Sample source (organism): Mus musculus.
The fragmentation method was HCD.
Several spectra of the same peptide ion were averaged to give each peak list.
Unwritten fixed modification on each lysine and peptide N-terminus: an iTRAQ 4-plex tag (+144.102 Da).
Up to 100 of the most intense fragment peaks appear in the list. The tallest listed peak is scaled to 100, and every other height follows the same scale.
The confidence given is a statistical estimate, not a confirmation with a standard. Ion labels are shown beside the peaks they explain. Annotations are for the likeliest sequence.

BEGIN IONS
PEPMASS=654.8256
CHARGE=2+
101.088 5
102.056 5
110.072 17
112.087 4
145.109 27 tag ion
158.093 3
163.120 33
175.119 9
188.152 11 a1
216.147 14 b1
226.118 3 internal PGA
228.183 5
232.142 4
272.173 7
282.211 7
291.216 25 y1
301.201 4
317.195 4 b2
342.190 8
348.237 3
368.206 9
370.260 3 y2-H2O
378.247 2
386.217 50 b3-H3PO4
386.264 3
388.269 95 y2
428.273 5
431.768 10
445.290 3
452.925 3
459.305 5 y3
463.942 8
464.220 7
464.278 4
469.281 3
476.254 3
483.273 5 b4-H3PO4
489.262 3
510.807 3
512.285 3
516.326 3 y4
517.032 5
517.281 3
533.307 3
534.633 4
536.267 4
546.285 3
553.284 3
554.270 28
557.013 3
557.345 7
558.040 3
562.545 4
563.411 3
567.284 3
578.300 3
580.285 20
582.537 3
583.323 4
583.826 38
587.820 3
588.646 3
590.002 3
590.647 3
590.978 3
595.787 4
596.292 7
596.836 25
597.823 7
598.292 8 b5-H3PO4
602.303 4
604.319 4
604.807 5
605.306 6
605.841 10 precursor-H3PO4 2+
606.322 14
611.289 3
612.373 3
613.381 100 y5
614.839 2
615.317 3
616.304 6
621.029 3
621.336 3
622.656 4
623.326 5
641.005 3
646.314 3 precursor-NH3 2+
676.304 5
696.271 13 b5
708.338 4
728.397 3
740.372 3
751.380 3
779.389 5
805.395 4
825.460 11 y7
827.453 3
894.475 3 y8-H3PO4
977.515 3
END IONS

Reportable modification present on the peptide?
Yes. To be listed: phosphorylation on S3.

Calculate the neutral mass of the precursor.
With 1.00728 as the proton mass, (m/z − 1.00728) × 2 = 1307.637 Da.

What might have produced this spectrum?
  ATS(ph)PDPGAPK, confident, 99%